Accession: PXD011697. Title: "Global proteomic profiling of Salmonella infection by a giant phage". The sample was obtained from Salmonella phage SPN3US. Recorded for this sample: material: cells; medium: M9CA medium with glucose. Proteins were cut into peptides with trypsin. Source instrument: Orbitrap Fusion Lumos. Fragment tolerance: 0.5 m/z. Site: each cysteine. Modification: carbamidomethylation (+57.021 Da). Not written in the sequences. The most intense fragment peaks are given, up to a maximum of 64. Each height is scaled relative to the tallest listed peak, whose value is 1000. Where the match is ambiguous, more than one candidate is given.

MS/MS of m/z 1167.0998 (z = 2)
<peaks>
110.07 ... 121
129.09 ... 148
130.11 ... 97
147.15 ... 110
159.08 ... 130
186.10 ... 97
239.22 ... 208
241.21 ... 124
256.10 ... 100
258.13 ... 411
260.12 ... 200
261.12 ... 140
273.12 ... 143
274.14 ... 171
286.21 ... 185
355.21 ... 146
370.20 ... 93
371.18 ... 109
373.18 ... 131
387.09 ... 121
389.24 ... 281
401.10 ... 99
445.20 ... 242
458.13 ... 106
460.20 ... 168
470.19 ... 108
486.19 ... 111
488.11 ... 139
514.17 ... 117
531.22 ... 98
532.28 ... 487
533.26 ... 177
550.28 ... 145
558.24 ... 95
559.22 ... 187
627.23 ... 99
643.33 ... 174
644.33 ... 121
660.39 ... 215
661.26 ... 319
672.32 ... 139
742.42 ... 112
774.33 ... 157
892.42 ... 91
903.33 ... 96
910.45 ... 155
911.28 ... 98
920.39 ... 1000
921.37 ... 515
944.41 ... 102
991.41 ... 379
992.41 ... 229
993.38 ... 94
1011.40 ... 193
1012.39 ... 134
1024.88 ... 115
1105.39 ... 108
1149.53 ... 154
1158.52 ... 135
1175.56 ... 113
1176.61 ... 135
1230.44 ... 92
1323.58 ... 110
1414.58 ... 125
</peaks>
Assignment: WVSDAITHTFALAPYQSGQIK
Estimated probability: 99%
Lower-ranked matches: nothing close
Modifications: none | Calculated mass: 2332.1852 Da | Error: -0.1 ppm | Backbone bonds with an ion: 15 of 20 | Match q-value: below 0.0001 | Protein match: Uncharacterized protein (SPN3US_0257, G5DF00) | Location: 123-143
What each peak is: 147.15: y1 | 260.12: y2 | 445.20: y4 | 532.28: y5 | 660.39: y6 | 920.39: y8 | 991.41: y9 | 1175.56: y11 | 286.21: b2 | 373.18: b3 | 488.11: b4 | 559.22: b5 | 672.32: b6 | 910.45: b8 | 1011.40: b9 | 129.09: y1-H2O | 370.20: y3-H2O | 371.18: y3-NH3 | 643.33: y6-NH3 | 355.21: b3-H2O | 470.19: b4-H2O | 892.42: b8-H2O | 258.13: a2 | 460.20: a4 | 531.22: a5 | 110.07: H immonium | 533.26: y5 13C | 911.28: b8 13C | 921.37: y8 13C | 992.41: y9 13C | 1012.39: b9 13C